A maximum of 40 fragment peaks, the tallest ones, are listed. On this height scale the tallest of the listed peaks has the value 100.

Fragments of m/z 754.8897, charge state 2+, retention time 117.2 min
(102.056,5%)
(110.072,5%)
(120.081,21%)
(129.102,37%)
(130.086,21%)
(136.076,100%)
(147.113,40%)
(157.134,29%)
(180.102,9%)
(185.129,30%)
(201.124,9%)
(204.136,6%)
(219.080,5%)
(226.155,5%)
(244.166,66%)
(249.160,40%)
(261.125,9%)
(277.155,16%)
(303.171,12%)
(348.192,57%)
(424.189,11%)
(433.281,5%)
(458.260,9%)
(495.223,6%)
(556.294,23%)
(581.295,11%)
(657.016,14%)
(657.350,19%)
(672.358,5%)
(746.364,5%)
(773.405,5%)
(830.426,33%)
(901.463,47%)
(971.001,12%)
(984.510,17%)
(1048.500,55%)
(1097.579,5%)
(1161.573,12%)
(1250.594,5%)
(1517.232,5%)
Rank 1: ALYIM[Oxidation]AGTVDDVPK, probability 99%
Chemical formula: C67H109N15O22S
Precursor error: +3.7 ppm
Protein match: Malectin (MLEC, Q14165)
Location: 207-220
Taxon: Homo sapiens
Measured neutral mass: 1507.765 Da
Order not fixed by the main ion series: A1-L2, V9-D10, D11-V12
Ion assignments: y(1)-H2O at 129.102; y(1)-NH3 at 130.086; imm Y at 136.076; y(1) at 147.113; a(2) at 157.134; b(2) at 185.129; int TV at 201.124; int M[Oxidation]A at 219.080; y(2)-H2O at 226.155; y(2) at 244.166; int LY-CO at 249.160; int IM[Oxidation] at 261.125; int LY at 277.155; b(3) at 348.192; int YIM[Oxidation] at 424.189; y(4) at 458.260; y(11) 2+ at 581.295; y(6) at 672.358; y(7) at 773.405; y(8) at 830.426; y(9) at 901.463; y(10) at 1048.500; y(11)-CH4SO at 1097.579; y(11) at 1161.573

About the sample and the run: Species of origin: Homo sapiens. Recorded for this sample: method: Q Exactive, LC-MS/MS. Which fragmentation method? HCD.